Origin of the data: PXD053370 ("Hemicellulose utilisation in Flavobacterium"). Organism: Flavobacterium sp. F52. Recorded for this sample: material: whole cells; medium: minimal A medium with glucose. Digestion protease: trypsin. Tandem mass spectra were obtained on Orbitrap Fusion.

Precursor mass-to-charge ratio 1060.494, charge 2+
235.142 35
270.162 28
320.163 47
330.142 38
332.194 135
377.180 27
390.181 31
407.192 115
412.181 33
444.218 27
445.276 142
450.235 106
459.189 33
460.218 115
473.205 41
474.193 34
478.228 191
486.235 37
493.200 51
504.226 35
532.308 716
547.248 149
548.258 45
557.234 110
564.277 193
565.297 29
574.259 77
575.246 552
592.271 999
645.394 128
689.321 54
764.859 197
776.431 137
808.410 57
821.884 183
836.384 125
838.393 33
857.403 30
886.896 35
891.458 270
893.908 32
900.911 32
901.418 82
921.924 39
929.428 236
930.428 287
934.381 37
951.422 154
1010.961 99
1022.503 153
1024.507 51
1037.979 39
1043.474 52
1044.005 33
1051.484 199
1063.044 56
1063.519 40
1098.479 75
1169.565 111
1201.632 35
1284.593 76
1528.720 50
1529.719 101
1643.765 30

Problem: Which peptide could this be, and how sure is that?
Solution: VYGSANPFDFMDMISLQGK - high, 99%

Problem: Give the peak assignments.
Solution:
* 332.19 = y3
* 445.28 = y4
* 532.31 = y5
* 645.39 = y6
* 776.43 = y7
* 891.46 = y8
* 1022.50 = y9
* 1169.57 = y10
* 1284.59 = y11
* 1528.72 = y13
* 764.86 = y13^2
* 821.88 = y14^2
* 857.40 = y15^2
* 900.91 = y16^2
* 929.43 = y17^2
* 1010.96 = y18^2
* 320.16 = b3
* 407.19 = b4
* 478.23 = b5
* 592.27 = b6
* 689.32 = b7
* 836.38 = b8
* 951.42 = b9
* 1098.48 = b10
* 460.22 = b5-H2O
* 574.26 = b6-H2O
* 575.25 = b6-NH3
* 934.38 = b9-NH3
* 235.14 = a2
* 450.24 = a5
* 564.28 = a6
* 1051.48 = p-H2O^2
* 330.14 = internal GSAN